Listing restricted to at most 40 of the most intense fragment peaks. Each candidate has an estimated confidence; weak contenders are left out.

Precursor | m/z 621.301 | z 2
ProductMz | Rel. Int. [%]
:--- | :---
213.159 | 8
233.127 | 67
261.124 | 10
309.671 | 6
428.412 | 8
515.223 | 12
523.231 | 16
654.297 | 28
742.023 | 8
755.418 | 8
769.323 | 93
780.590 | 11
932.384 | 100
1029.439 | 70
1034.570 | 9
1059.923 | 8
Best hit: LVPYDNW[+31.9898]FR, probability 0.85
Formula: C59H80N14O16 | Monoisotopic mass: 1240.5877 Da | Share of listed intensity explained: 87% | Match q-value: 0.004
Peak identities: 654.30 [y4]; 769.32 [y5 +D]; 932.38 [y6 +Y]; 1029.44 [y7 +P]; 515.22 [y7(2+)]; 213.16 [b2 +LV]; 523.23 [y3-NH3]; 233.13 [internal-PY-CO]; 261.12 [internal-PY]

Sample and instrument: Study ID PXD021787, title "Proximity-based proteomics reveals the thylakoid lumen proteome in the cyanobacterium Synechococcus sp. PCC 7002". The study covers Synechococcus sp. and Picosynechococcus sp. PCC 7002. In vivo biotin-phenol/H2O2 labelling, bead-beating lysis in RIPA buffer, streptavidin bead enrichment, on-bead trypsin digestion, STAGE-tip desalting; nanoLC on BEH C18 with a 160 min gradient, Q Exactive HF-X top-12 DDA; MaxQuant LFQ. Sample details: strain: PCC 7002; material: cells; medium: A+ medium, 37 °C, continuous light; treatment: biotin-phenol 2.5 mM 30 min then H2O2 10 mM 1 min (APEX2 labelling); extract: streptavidin enrichment of biotinylated proteins, on-bead trypsin digest. Digestion protease: trypsin. Spectra from Q Exactive HF-X. Fragment peaks have been charge-reduced to 1+ wherever their charge could be determined.